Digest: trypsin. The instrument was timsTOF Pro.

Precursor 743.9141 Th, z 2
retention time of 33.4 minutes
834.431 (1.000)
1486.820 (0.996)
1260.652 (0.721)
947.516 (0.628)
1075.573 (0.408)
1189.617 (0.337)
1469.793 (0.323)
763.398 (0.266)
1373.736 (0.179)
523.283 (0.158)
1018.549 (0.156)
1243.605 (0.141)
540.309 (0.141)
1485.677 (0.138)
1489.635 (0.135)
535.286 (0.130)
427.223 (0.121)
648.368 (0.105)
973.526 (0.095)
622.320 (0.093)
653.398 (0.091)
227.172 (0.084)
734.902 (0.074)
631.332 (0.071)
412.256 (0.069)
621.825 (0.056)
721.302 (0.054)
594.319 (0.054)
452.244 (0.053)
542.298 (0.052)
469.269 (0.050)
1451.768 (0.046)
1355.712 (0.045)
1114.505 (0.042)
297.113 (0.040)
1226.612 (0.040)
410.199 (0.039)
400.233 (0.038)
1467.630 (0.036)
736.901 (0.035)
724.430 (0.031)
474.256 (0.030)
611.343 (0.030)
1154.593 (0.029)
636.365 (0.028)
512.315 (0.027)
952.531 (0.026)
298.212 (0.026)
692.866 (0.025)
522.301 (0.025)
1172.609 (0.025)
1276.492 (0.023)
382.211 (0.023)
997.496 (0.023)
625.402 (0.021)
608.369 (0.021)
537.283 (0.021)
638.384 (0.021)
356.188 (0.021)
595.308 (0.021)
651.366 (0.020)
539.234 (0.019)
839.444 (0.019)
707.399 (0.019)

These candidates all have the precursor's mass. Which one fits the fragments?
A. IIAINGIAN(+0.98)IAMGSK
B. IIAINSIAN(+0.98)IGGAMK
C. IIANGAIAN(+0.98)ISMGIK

Answer: C, IIANGAIAN(+0.98)ISMGIK.

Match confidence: 0.99
Fragment annotation: 535.286 [y5]; 648.368 [y6]; 763.398 [y7]; 834.431 [y8]; 947.516 [y9]; 474.256 [y9^2+]; 1018.549 [y10]; 1075.573 [y11]; 1189.617 [y12]; 595.308 [y12^2+]; 1260.652 [y13]; 1373.736 [y14]; 227.172 [b2]; 298.212 [b3]; 412.256 [b4]; 469.269 [b5]; 540.309 [b6]; 653.398 [b7]; 724.430 [b8]; 839.444 [b9]; 952.531 [b10]; 631.332 [y6-NH3]; 1172.609 [y12-NH3]; 1243.605 [y13-NH3]; 621.825 [y13-H2O^2+]; 622.320 [y13-NH3^2+]; 1355.712 [y14-H2O]; 452.244 [b5-NH3]; 522.301 [b6-H2O]; 523.283 [b6-NH3]; 636.365 [b7-NH3]; 707.399 [b8-NH3]; 512.315 [a6]; 625.402 [a7]; 734.902 [p-H2O^2+]; 1486.820 [p]; 356.188 [IANG internal]